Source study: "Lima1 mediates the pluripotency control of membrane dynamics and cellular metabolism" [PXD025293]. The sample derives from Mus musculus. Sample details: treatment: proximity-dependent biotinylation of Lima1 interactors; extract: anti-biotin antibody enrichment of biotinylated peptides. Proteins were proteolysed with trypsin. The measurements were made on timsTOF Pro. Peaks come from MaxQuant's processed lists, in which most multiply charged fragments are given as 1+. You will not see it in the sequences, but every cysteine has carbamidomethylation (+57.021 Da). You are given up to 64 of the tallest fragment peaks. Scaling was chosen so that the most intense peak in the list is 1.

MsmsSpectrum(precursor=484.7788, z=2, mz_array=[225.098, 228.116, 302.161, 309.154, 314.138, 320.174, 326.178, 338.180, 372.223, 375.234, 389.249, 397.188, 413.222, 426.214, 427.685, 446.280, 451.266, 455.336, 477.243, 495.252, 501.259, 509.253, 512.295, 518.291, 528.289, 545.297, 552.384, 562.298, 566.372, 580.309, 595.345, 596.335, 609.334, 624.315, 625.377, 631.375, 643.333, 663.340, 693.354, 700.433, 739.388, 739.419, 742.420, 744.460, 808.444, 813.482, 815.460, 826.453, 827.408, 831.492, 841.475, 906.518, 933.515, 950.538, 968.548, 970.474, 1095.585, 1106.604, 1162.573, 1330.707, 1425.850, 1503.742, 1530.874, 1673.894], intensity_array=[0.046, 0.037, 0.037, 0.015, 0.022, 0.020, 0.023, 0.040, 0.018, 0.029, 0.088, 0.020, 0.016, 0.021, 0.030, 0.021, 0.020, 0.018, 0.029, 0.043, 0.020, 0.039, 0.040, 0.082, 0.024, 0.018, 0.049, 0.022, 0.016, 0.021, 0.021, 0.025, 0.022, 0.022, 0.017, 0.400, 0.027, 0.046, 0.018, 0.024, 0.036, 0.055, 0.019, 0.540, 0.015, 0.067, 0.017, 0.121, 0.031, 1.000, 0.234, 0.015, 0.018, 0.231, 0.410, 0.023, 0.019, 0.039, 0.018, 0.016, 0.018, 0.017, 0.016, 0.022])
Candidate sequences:
- HSIIETLR (near certain, 99%)
Modified residues: none | Calculated monoisotopic mass: 967.5451 Da | Precursor mass error: -2.1 ppm | Matched intensity: 63% | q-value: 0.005 | From protein: Heat shock protein HSP 90-alpha (Hsp90aa1, P07901) | Protein positions: 641-648 | Organism: Mus musculus | Residues the ladder does not order: T6-R8
Identified fragments:
| m/z | ion |
|---|---|
| 225.098 | b2 |
| 320.174 | b3-H2O |
| 338.180 | b3 |
| 372.223 | y3-NH3 |
| 389.249 | y3 |
| 451.266 | b4 |
| 501.259 | y4-NH3 |
| 518.291 | y4 |
| 562.298 | b5-H2O |
| 580.309 | b5 |
| 631.375 | y5 |
| 663.340 | b6-H2O |
| 744.460 | y6 |
| 813.482 | y7-H2O |
| 831.492 | y7 |
| 968.548 | prec |